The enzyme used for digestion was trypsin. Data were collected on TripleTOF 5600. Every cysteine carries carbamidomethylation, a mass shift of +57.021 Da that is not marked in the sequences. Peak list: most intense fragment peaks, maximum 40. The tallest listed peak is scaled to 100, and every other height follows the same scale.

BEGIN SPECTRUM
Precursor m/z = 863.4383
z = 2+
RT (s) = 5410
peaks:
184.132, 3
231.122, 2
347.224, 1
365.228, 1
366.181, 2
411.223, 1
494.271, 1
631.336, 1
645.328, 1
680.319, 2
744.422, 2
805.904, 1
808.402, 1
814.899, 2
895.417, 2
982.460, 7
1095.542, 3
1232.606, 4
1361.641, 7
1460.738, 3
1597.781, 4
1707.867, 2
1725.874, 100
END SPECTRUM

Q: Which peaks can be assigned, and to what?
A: 645.328 is y6+, 808.402 is y7+ +Y, 895.417 is y8+ +S, 982.460 is y9+ +S, 1095.542 is y10+ +I, 1232.606 is y11+ +H, 1361.641 is y12+ +E, 1460.738 is y13+ +V, 1597.781 is y14+ +H, 365.228 is b3+ +KHV, 494.271 is b4+ +E, 631.336 is b5+ +H, 744.422 is b6+ +I, 347.224 is b3-H2O+, 1725.874 is precursor+, 366.181 is int. HVE

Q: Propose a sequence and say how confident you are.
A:
1. KHVEHISSYGLGNER - 99%

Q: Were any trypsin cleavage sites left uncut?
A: 1, after K1.